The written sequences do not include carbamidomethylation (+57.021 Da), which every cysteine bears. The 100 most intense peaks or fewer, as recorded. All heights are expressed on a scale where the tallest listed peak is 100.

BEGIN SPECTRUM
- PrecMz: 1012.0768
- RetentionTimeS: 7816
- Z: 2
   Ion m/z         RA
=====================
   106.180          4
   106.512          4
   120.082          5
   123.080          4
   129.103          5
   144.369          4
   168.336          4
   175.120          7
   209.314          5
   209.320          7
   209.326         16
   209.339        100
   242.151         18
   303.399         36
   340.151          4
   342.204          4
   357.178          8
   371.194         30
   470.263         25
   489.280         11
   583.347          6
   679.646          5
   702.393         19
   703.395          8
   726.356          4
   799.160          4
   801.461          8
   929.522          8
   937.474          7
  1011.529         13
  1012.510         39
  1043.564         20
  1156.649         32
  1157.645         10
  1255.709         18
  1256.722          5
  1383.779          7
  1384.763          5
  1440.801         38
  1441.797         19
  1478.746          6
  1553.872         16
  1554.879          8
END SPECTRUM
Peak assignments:
ion	m/z
y1 +R	175.12
y4 +NSL	489.28
y6 +NV	702.39
y7 +V	801.46
y8 +Q	929.52
y9 +N	1043.56
y10 +L	1156.65
y11 +V	1255.71
y12 +Q	1383.78
y13 +G	1440.80
y14 +I	1553.87
b2 +IQ	242.15
b3 +E	371.19
b4 +V	470.26
b5 +I	583.35
internal EVI	342.20
internal QEV	357.18
y6 iso1	703.40
y10 iso1	1157.65
y11 iso1	1256.72
y13 iso1	1441.80
y14 iso1	1554.88
Likeliest peptide: IQEVIGQVLNQVNVNSLR
Confidence: almost certain
Mods: none; Theoretical neutral mass: 2022.1222 Da; Cleavages seen: 13 of 17; From protein: Fat-body protein 1 (Fbp1, Q04691); Residues whose order the peaks leave open: I1-Q2, N13-V14, N15-L17

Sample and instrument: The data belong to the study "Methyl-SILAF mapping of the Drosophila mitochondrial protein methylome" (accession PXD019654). This sample is of Drosophila melanogaster origin. The protein sample was treated with trypsin for digestion. Method used for fragmentation: HCD.